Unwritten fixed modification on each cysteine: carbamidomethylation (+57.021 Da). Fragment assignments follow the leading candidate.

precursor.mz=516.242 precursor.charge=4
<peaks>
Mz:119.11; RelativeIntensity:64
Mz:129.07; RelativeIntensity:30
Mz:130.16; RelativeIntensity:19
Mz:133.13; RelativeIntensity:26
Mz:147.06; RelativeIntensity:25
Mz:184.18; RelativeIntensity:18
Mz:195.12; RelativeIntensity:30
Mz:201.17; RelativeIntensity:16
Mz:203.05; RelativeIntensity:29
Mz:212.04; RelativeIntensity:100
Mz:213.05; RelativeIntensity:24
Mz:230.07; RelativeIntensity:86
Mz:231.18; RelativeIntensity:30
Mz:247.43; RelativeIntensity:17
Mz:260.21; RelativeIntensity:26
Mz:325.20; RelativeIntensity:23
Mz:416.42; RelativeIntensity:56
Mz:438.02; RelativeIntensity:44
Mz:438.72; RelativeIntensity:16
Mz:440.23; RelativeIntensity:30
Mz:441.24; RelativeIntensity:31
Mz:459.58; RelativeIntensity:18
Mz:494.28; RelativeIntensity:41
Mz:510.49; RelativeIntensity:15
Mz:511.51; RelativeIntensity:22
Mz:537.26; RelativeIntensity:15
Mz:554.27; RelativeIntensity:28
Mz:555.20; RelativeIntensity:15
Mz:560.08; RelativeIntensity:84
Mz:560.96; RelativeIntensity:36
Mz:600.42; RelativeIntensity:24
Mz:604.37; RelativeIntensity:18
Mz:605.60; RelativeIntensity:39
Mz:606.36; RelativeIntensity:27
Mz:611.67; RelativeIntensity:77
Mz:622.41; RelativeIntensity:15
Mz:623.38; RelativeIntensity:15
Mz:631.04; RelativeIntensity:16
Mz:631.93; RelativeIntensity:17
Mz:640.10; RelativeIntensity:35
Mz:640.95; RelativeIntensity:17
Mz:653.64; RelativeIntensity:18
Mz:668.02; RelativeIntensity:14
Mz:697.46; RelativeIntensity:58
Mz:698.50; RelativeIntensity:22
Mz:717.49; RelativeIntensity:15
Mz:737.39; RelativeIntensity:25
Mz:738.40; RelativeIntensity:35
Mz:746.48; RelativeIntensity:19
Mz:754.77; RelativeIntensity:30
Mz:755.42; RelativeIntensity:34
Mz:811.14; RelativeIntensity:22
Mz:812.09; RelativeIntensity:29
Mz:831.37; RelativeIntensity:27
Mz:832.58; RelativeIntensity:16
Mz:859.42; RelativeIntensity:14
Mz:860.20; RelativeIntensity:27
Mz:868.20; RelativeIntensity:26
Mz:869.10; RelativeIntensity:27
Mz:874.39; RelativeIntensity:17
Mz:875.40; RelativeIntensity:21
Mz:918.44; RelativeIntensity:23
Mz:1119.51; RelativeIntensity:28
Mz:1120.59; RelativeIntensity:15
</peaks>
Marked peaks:
m/z 129.07: y1-H2O
m/z 147.06: y1
m/z 212.04: b2-H2O
m/z 230.07: b2
m/z 260.21: y2
m/z 441.24: b4
m/z 494.28: y4
m/z 537.26: b5-NH3
m/z 554.27: b5
m/z 560.08: y9^2+
m/z 611.67: y15^3+
m/z 640.10: y10^2+
m/z 697.46: y11^2+
m/z 738.40: y6
m/z 754.77: y12^2+
m/z 859.42: y14-H2O^2+
m/z 875.40: y7
m/z 1119.51: y9
m/z 1120.59: y9 M+1
Rank 1: TQPNLDNCPFHDQ(+0.98)PHLK (moderate, 80%); alternatively TQPNLDN(+0.98)CPFHDQPHLK (very weak, 10%)
Source protein: Cystatin-C (CST3, P01034)
Protein positions: 102-118

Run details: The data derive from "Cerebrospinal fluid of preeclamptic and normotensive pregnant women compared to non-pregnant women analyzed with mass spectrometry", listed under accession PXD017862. Organism of origin: Homo sapiens. The sample: material: cerebrospinal fluid; clinical group: non-pregnant. Cleaved with trypsin. Note that the data were acquired on Orbitrap Fusion Lumos with HCD fragmentation. The fragment scans are low resolution (about ±0.5 m/z).